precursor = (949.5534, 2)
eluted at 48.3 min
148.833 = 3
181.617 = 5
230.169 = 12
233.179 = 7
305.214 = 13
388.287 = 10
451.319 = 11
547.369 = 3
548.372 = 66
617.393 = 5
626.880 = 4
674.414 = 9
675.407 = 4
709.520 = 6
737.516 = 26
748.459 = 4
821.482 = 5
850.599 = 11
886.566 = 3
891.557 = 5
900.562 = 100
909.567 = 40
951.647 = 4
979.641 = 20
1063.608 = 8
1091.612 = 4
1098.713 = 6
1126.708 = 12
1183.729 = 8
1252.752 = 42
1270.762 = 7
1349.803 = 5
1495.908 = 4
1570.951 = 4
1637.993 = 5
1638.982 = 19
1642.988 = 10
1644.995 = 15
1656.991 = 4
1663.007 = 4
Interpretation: (+304.21)-K(+304.21)LEFGS(+79.97)PK(+304.21)
Reliability: 99%
Mods: a TMTpro tag on the N-terminus, a TMTpro tag on K1, phosphorylation on S6 and a TMTpro tag on K8; Monoisotopic mass: 1897.0896 Da; Precursor mass error: +1.4 ppm; Taxon: Homo sapiens
Peak annotations: 900.562 p-H3PO4²⁺; 548.372 y2; 1252.752 b6-H3PO4; 737.516 b1; 979.641 b3; 305.214 whole tag; 1126.708 b4; 451.319 y1; 850.599 b2; 674.414 y4-H3PO4; 1063.608 y7-H3PO4; 1183.729 b5; 709.520 a1; 1098.713 a4; 1349.803 b7-H3PO4; 617.393 y3-H3PO4; 821.482 y5-H3PO4; 951.647 a3; 675.407 b7-H3PO4²⁺; 626.880 b6-H3PO4²⁺

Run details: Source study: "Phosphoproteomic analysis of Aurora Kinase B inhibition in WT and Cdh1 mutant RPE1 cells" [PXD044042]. The sample analysed here came from Homo sapiens. Urea lysis, reduction/alkylation, LysC/trypsin digestion, TMT16 labelling, pooling, Fe-NTA phosphopeptide enrichment, StageTip desalting; hrMS2 on Orbitrap Eclipse (flow-through fractionated by basic reverse phase for RTS-SPS-MS3). Sample conditions: strain: RPE1; material: cells; tmt mix: wild type and Cdh1 mutant, barasertib and untreated. enzyme=trypsin. Which instrument and fragmentation? Orbitrap Eclipse and HCD.